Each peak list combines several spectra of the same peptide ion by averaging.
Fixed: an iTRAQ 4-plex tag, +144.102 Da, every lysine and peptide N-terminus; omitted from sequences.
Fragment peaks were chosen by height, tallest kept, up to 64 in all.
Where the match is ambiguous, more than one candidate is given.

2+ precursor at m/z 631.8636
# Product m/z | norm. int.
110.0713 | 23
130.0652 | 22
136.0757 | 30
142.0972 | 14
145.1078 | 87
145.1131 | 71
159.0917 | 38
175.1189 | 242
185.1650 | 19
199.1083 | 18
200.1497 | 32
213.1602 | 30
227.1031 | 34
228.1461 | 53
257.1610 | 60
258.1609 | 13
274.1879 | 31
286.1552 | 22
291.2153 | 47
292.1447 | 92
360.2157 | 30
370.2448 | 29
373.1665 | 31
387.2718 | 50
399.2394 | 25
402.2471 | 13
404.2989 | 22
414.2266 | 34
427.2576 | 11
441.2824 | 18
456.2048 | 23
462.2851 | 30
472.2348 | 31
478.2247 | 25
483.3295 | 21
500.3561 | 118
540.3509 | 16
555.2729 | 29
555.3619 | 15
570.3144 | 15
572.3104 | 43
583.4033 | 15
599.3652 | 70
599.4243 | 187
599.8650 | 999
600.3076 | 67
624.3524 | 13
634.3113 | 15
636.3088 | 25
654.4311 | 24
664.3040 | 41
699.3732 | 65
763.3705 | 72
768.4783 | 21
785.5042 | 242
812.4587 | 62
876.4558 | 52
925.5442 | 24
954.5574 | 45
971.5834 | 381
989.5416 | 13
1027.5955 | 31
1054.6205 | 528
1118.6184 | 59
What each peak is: 175.1189 = y1 +R; 274.1879 = y2 +V; 387.2718 = y3 +L; 500.3561 = y4 +L; 599.4243 = y5 +V; 785.5042 = y6 +W; 971.5834 = y7 +W; 292.1447 = b1 +M[Oxidation]; 478.2247 = b2 +W; 664.3040 = b3 +W; 763.3705 = b4 +V; 876.4558 = b5 +L; 989.5416 = b6 +L; 257.1610 = y2-NH3; 370.2448 = y3-NH3; 483.3295 = y4-NH3; 768.4783 = y6-NH3; 954.5574 = y7-NH3; 414.2266 = b2-CH4SO; 600.3076 = b3-CH4SO; 699.3732 = b4-CH4SO; 812.4587 = b5-CH4SO; 925.5442 = b6-CH4SO; 636.3088 = a3; 599.8650 = parent-CH4SO(2+); 399.2394 = internal-WVL; 472.2348 = internal-WWV; 159.0917 = Imm-W; 145.1078 = intact tag; 258.1609 = y2-NH3+i
Suggested sequence: M[Oxidation]WWVLLVR
Assignment confidence: 0.99
Modifications: oxidation on M1; Theoretical neutral mass: 1261.7127 Da; Backbone bonds with an ion: 7 of 7; Order not shown by the fragments: none

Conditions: The analysed material came from Plasmodium falciparum. The fragments were produced by HCD.